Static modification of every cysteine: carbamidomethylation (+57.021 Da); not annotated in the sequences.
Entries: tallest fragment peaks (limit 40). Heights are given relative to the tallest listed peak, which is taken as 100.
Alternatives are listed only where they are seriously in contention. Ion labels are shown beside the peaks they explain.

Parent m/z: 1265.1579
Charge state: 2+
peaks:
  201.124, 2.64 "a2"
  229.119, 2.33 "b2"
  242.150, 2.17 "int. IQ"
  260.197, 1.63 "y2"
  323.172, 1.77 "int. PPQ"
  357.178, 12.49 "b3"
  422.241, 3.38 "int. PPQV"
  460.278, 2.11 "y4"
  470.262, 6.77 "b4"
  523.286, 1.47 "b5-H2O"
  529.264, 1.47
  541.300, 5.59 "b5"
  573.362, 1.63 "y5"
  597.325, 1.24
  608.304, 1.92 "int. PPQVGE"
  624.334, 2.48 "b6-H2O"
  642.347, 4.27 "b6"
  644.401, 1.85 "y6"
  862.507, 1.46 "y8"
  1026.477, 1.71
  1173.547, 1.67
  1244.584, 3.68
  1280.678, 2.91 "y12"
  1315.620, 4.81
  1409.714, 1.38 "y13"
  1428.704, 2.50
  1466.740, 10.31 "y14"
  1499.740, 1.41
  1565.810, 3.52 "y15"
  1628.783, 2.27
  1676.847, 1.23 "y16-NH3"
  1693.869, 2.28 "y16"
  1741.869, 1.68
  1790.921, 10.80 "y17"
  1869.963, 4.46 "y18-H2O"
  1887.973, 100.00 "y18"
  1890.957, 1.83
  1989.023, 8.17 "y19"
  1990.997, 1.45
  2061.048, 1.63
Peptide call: DIQLATPPQVGESTTEFAALAELK
Confidence: 99%
Close rivals: n/a
Modified residues: none | Elemental formula: C112H181N27O39 | Monoisotopic mass: 2528.3010 Da | Precursor mass error: +0.1 ppm | Backbone bonds with an ion: 16 of 23 | Protein: Glycine dehydrogenase (decarboxylating) (gcvP, A0A7H8UD56) | Observed mass: 2528.301 Da

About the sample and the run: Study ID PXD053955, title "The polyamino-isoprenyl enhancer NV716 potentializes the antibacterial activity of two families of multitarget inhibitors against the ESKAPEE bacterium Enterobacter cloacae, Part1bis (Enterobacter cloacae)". The sample material stems from Enterobacter cloacae. Sample conditions: strain: ATCC 23355; material: cell lysate; extract: streptavidin enrichment of click-labelled proteins. Cleavage enzyme: trypsin. Data acquired on Q Exactive Plus. Peaks come from MaxQuant's processed lists, in which most multiply charged fragments are given as 1+.